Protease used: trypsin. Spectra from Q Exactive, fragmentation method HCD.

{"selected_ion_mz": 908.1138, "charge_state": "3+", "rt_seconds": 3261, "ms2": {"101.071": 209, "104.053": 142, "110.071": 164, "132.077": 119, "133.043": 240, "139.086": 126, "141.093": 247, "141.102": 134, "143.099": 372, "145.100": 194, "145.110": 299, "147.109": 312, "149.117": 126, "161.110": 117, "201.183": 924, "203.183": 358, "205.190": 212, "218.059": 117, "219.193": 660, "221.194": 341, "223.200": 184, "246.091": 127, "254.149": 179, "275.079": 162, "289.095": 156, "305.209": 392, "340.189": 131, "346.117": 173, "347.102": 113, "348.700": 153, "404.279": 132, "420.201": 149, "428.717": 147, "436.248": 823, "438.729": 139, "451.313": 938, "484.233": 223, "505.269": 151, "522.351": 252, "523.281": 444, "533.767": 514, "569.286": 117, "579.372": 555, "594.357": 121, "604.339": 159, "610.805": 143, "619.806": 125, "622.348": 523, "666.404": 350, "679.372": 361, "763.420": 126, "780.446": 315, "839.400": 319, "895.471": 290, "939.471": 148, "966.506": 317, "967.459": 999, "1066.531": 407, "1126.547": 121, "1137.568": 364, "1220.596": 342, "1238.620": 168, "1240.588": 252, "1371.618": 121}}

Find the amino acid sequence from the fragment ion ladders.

Precursor (3+) at m/z 908.1138: neutral mass 2721.320 Da.

Reading from the C-terminal end, the y series starts at water plus a proton (19.018):
y1 451.313: +432.295 = K(+304.21)
y2 522.351: +71.038 = A
y3 579.372: +57.021 = G
y4 666.404: +87.032 = S
y5 780.446: +114.042 = N
y6 895.471: +115.025 = D
y7 966.506: +71.035 = A
y8 1126.547: +160.041 = C(+57.02)
y9 1240.588: +114.041 = N
y10 1371.618: +131.030 = M
Remaining mass between the last y ion and MH+: 1350.71 = residues not identified by this step

b fragments, read from the N-terminus, starting with one proton (1.007):
b1 436.248: +435.241 = M with the terminal +304.21
b2 523.281: +87.033 = S
b3 622.348: +99.067 = V
b4 679.372: +57.024 = G
b5 839.400: +160.028 = C(+57.02)
b6 967.459: +128.059 = Q
b7 1066.531: +99.072 = V
b8 1137.568: +71.037 = A
b9 1238.620: +101.052 = T

Joining the ladders at b 1238.620 and y 1371.618: 113.10 = L/I

Answer: the peptide is (itraq8)-MSVGC(cam)QVATLMNC(cam)ADNSGAK(itraq8), with calculated mass 2721.317 Da. The masses do not tell L from I, so that choice is not read from the ladders.

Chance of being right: 99%
Ion assignments: 451.31 (y1) | 522.35 (y2) | 579.37 (y3) | 666.40 (y4) | 780.45 (y5) | 895.47 (y6) | 966.51 (y7) | 1126.55 (y8) | 1240.59 (y9) | 1371.62 (y10) | 436.25 (b1) | 523.28 (b2) | 622.35 (b3) | 679.37 (b4) | 839.40 (b5) | 967.46 (b6) | 1066.53 (b7) | 1137.57 (b8) | 1238.62 (b9) | 763.42 (y5-NH3) | 505.27 (b2-H2O) | 604.34 (b3-H2O) | 1220.60 (b9-H2O) | 594.36 (a3) | 218.06 (internal GC(cam)) | 246.09 (internal MN) | 275.08 (internal NC(cam)) | 289.10 (internal C(cam)Q) | 346.12 (internal GC(cam)Q) | 347.10 (internal C(cam)AD) | 101.07 (Q immonium) | 104.05 (M immonium) | 133.04 (C(cam) immonium) | 305.21 (whole tag)